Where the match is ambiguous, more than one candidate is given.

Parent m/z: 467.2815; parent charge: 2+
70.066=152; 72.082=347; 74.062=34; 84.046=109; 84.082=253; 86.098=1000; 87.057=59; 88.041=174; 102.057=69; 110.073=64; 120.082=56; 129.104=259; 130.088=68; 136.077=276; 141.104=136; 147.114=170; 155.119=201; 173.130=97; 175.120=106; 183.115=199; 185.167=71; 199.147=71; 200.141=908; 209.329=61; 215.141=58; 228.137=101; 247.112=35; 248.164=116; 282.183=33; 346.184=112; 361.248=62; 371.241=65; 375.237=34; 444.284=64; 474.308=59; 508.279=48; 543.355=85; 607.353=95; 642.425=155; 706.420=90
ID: NIVVM[+15.9949]LTK
Reliability: 99%
Modifications: oxidation on M5; Molecular formula: C41H76N10O12S; Monoisotopic mass: 932.5365 Da; Neutral mass: 932.548 Da
Peak assignments:
m/z 147.11: y1
m/z 248.16: y2
m/z 361.25: y3
m/z 508.28: y4
m/z 607.35: y5
m/z 706.42: y6
m/z 228.14: b2
m/z 129.10: y1-H2O
m/z 130.09: y1-NH3
m/z 444.28: y4-CH4SO
m/z 543.36: y5-CH4SO
m/z 642.43: y6-CH4SO
m/z 87.06: a1
m/z 200.14: a2
m/z 199.15: int(VV)
m/z 215.14: int(LT)
m/z 247.11: int(VM[+15.9949])
m/z 346.18: int(VVM[+15.9949])
m/z 72.08: imm. V
m/z 74.06: imm. T
m/z 84.08: imm. K-NH3
m/z 86.10: imm. L/I

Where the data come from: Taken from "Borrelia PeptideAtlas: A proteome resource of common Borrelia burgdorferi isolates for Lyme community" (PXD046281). In terms of species, the sample is from Borreliella burgdorferi. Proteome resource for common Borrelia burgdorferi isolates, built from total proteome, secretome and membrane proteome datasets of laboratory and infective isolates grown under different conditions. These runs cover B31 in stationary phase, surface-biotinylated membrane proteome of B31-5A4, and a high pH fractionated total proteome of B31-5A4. The sample: strain: B31; time: stationary phase; method: Q Exactive.